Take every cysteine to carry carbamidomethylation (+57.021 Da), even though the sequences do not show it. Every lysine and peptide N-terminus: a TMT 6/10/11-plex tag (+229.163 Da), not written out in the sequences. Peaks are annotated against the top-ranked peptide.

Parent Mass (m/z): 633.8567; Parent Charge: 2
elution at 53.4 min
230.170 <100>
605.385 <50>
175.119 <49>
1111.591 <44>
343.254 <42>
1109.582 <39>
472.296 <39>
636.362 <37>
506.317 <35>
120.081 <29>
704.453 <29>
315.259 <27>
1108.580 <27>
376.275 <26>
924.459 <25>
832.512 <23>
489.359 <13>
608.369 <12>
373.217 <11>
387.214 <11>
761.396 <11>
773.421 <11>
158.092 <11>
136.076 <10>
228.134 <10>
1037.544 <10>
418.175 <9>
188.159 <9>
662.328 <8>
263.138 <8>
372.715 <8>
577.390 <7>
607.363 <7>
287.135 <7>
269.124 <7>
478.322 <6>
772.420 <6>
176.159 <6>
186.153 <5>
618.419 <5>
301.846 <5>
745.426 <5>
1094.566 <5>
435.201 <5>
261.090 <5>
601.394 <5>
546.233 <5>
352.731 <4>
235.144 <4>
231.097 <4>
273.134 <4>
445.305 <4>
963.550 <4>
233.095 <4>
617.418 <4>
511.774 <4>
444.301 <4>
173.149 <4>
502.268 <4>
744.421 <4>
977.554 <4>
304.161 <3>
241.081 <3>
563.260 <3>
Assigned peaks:
m/z 230.170: intact tag
m/z 605.385: b3
m/z 175.119: y1
m/z 343.254: b1
m/z 506.317: b2
m/z 704.453: b4
m/z 315.259: a1
m/z 924.459: y7
m/z 832.512: b5
m/z 761.396: y6
m/z 158.092: y1-NH3
m/z 136.076: immonium Y
m/z 228.134: internal VQ
m/z 418.175: y3-NH3
m/z 662.328: y5
m/z 263.138: internal YV
m/z 577.390: a3
m/z 287.135: y2-NH3
m/z 478.322: a2
m/z 435.201: y3
m/z 261.090: internal ME
m/z 546.233: y4-NH3
m/z 235.144: internal YV-CO
m/z 963.550: b6
m/z 233.095: internal ME-CO
m/z 304.161: y2
m/z 563.260: y4
Possible sequences:
1) LYVVQMER (very high, 99%)
Molecular formula: C54[13C]4H96N13[15N]O15S; Monoisotopic mass: 1265.7005 Da; Mass error: -1.3 ppm; Intensity explained: 54%; Protein match: Hemocyanin type 2 (A0A7R6MNQ8); Measured neutral mass: 1265.699 Da

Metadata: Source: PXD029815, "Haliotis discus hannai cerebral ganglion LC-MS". Sample: Haliotis discus hannai. Recorded for this sample: run type: fraction series; material: cerebral ganglion; time of day: 00:00 (group D) and 12:00 (group L) mixed in TMT set. Protein digestion was performed with trypsin. Peptides were fragmented with HCD and the spectra were recorded on LTQ FT.